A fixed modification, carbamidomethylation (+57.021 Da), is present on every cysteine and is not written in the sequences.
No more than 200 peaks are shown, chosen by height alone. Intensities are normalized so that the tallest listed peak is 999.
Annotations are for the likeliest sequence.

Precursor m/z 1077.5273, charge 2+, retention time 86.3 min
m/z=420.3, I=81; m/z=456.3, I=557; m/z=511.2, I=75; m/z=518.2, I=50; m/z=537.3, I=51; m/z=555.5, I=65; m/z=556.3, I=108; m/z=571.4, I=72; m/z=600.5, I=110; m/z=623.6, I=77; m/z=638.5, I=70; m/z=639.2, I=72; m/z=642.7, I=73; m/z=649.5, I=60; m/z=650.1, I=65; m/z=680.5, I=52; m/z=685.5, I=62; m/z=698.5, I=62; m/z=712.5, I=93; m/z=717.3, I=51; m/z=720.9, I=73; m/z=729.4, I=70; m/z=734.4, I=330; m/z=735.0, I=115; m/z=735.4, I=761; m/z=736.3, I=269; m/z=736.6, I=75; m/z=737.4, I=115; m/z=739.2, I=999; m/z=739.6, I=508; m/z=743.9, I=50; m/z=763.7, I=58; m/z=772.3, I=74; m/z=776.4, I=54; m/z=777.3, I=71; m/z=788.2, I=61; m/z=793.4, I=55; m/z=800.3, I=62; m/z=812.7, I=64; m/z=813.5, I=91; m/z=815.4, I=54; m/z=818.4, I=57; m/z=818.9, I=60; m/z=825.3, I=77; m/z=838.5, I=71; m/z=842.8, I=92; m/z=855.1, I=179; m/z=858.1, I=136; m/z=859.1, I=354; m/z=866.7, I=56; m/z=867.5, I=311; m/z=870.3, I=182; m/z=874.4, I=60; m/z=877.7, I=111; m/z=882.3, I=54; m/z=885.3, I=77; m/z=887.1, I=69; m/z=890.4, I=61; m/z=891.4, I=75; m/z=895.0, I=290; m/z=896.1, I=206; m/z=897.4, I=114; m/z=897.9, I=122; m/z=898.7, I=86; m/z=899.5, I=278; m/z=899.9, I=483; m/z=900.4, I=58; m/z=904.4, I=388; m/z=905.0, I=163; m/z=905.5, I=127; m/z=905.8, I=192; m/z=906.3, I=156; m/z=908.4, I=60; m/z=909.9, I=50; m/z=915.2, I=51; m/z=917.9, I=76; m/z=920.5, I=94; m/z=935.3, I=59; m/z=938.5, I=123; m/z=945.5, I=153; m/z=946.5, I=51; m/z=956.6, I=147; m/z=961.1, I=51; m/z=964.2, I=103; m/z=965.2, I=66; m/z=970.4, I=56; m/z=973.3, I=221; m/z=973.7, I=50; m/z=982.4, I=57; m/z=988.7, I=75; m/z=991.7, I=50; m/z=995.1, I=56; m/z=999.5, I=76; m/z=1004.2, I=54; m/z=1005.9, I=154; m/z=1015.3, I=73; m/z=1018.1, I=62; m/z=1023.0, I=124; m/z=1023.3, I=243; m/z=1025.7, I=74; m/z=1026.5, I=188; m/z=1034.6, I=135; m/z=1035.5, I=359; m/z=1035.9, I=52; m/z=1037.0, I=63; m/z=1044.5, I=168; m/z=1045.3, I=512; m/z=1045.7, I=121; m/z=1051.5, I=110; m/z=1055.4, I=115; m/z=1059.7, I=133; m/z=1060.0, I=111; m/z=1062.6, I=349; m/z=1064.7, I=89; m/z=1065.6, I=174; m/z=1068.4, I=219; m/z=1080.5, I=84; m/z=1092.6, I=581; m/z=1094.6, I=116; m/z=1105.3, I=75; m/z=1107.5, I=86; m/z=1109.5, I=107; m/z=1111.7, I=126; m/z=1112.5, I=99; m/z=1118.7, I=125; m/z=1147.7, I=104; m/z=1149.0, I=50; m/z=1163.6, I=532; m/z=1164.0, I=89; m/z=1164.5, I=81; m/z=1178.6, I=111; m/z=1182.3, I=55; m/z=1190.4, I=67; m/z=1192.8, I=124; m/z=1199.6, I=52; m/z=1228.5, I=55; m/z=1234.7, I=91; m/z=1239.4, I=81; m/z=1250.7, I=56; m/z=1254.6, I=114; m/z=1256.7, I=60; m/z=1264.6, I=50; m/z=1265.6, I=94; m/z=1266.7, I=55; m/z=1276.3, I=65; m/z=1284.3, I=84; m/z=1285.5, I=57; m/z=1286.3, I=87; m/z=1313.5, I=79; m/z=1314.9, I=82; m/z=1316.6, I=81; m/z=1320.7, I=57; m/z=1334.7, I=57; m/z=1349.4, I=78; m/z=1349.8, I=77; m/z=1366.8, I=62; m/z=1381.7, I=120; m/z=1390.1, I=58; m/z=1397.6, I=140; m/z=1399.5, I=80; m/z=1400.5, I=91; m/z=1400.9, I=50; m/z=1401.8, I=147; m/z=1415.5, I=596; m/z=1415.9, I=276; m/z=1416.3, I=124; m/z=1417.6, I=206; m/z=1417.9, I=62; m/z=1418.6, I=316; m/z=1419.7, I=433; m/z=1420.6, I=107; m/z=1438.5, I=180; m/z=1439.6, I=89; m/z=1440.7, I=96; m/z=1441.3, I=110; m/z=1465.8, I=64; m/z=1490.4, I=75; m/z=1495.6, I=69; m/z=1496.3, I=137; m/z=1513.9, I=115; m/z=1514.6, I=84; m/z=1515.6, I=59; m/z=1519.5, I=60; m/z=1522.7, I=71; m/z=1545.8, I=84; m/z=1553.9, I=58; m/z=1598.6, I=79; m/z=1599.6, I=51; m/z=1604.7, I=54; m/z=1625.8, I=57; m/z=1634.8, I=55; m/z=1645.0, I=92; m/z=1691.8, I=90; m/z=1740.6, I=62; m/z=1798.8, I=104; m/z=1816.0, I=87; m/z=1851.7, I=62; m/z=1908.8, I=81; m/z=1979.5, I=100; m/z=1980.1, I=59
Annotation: 456.3 y4 | 571.4 y5 | 739.2 y7 | 867.5 y8 | 899.9 y19^2 | 920.5 b10 or y9-H2O | 938.5 y9 | 1035.5 y10 | 1044.5 b12-H2O | 1062.6 b12 | 1092.6 y11 | 1163.6 y12 | 1199.6 b14-NH3 | 1234.7 y13 | 1381.7 y14 | 1415.5 b16 | 1908.8 b21 | 1980.1 b22
First choice: DAGLSNTGGFAAGPAQPADPLAR
Assignment confidence: 0.99
Close rivals: none found
Chemical formula: C92H144N28O32 | Matched intensity: 22% | Backbone bonds with an ion: 13 of 22 | Protein match: Uncharacterized protein (AB1Y20_003257, A0AB34JCI1) | Position in protein: 99-121 | Organism: Prymnesium parvum | Order taken from the database: D1-L4, S5-G9, P17-A18, P20-L21

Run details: The sample was sourced from Prymnesium parvum. Experimental condition: strain: 12B1; material: lyophilized cell pellet; extract: tryptic peptides (urea/SDS lysate). Protease for the digest: trypsin. Note that the data were acquired on Orbitrap Fusion with CID fragmentation. Fragments were measured at unit resolution, so match them within 0.5 m/z.